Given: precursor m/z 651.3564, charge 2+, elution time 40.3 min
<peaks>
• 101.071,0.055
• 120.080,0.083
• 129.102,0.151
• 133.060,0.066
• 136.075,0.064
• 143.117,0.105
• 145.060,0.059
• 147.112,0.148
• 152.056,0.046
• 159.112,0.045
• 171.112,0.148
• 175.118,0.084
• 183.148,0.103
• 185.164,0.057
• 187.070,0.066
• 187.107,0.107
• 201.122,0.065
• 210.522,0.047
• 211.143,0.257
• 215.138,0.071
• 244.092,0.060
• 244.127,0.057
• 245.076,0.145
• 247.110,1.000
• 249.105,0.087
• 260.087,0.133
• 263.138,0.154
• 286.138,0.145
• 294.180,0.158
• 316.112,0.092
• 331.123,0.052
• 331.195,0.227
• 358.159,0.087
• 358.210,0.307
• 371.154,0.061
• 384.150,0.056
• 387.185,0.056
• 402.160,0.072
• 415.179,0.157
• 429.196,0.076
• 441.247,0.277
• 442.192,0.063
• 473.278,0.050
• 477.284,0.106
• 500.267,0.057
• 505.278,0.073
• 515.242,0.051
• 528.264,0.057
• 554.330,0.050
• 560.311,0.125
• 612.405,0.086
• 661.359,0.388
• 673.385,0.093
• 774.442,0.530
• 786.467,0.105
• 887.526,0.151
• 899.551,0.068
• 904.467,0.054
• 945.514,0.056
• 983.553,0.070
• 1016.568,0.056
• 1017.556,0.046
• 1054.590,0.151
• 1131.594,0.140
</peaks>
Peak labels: a2 at 143.117, b2 at 171.112, y1 at 175.118, b3 at 286.138, int ADE at 316.112, int DEI at 358.159, a4 at 387.185, b4 at 415.179, int ADEI at 429.196, y5 at 473.278, a5 at 500.267, b5 at 528.264, y6 at 560.311, y7 at 661.359, y8 at 774.442, y9 at 887.526, y10 at 1016.568, y11 at 1131.594
Matches:
- VADEIITSAAGVR: almost certain, 99%
Calculated monoisotopic mass: 1300.6987 Da

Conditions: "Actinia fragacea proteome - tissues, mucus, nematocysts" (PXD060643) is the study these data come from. The sample originates from Actinia fragacea. Recorded for this sample: extract: SDT buffer protein extract, trypsin digest. Proteins were digested with trypsin. The spectra were recorded on Q Exactive HF.